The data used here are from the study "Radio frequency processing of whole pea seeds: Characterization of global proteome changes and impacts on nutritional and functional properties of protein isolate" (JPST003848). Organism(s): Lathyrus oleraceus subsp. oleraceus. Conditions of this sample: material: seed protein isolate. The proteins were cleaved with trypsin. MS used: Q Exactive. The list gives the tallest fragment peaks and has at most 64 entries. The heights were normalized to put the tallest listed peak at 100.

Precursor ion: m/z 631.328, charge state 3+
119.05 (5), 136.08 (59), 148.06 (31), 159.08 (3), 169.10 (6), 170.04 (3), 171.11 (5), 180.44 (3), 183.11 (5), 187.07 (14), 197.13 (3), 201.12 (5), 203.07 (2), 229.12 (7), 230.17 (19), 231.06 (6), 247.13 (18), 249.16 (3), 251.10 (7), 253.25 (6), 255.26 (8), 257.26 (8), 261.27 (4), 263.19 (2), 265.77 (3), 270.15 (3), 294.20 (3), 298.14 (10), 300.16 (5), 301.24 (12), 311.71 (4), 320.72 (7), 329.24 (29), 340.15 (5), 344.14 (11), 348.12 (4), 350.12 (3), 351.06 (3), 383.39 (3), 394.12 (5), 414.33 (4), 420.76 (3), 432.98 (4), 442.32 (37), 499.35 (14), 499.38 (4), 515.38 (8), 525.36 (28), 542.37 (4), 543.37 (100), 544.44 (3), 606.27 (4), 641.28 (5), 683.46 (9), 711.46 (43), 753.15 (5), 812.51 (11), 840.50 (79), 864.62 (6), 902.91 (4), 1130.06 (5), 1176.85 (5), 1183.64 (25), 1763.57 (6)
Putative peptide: (tmt)-VLTPAEIDDYLGEVE (very strong, 99%)
Formula: C82[13C]4H135N16[15N]O30
Annotated peaks:
148.06	y1
247.13	y2
329.24	b1
442.32	b2
543.37	b3
711.46	b5
840.50	b6
1183.64	b9
229.12	y2-H2O
525.36	b3-H2O
301.24	a1
414.33	a2
515.38	a3
683.46	a5
812.51	a6
159.08	int. GE-CO
169.10	int. PA
171.11	int. LG
187.07	int. GE
203.07	int. DD-CO
231.06	int. DD
270.15	int. TPA
298.14	int. PAE
300.16	int. LGE
344.14	int. IDD
394.12	int. DDY
641.28	int. PAEIDD
136.08	immonium Y
230.17	intact tag